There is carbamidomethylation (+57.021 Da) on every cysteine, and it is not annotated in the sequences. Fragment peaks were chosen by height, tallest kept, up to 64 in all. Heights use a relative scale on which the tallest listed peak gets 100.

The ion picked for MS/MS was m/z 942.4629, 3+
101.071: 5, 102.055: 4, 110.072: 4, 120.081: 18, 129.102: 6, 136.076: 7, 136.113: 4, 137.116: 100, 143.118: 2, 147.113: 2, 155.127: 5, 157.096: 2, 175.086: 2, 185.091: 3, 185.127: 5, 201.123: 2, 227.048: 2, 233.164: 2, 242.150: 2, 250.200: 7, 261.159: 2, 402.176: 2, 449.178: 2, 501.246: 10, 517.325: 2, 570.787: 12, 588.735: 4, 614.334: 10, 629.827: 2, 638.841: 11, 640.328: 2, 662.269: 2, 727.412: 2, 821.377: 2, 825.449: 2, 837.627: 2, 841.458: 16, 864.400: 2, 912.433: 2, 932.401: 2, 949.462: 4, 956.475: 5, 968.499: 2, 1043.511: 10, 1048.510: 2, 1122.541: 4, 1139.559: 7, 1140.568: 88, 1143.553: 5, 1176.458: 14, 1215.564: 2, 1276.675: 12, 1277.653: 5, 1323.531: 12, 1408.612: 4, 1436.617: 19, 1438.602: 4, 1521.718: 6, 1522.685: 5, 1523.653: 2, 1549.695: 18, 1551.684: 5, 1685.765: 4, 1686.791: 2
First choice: DTEQYER[Label:13C(6)15N(4)]EDFLIK[Label:13C(6)15N(2)]PSDNLIVCGR[Label:13C(6)15N(4)]
Confidence: confident, 99%
Mods: a heavy SILAC label on R7, a heavy SILAC label on K13 and a heavy SILAC label on R23
Theoretical neutral mass: 2824.3696 Da
Precursor error: -1.0 ppm
Backbone bonds with an ion: 15 of 22
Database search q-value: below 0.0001
Protein match: Periodic tryptophan protein 1 homolog (PWP1, Q13610)
Location: 134-156
Observed mass: 2824.367 Da
Fragment matches: y10 (1140.568) | b11 (1436.617) | F immonium (120.081) | b12 (1549.695) | y7 (841.458) | b9 (1176.458) | b10 (1323.531) | y11 (1276.675) | y10++ (570.787) | y11++ (638.841) | y4 (501.246) | y9 (1043.511) | y5 (614.334) | internal IK[Label:13C(6)15N(2)] (250.200) | Y immonium (136.076) | y8 (956.475) | y1 (185.127) | Q immonium (101.071) | a11 (1408.612) | E immonium (102.055) | b9++ (588.735) | y10-H2O (1122.541) | internal PS (185.091) | internal FL (261.159) | y3 (402.176) | y11-H2O++ (629.827) | y2 (242.150) | b10++ (662.269) | y14++ (825.449) | internal FL-CO (233.164) | internal PS-CO (157.096) | y6 (727.412) | b7 (932.401) | internal PSDNLI (640.328)

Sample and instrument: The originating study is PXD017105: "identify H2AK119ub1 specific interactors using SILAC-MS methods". The sample derives from Homo sapiens. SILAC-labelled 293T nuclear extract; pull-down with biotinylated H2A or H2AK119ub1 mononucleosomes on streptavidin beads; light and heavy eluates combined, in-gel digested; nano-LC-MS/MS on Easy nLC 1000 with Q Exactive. Conditions of this sample: strain: HEK293T; material: nuclear extract pull-down; extract: mononucleosome pull-down, in-gel digest; bait: H2AK119ub1 mononucleosome and unmodified H2A mononucleosome mixed. The enzyme used for digestion was trypsin. The spectra come from Q Exactive, and fragmentation was by HCD.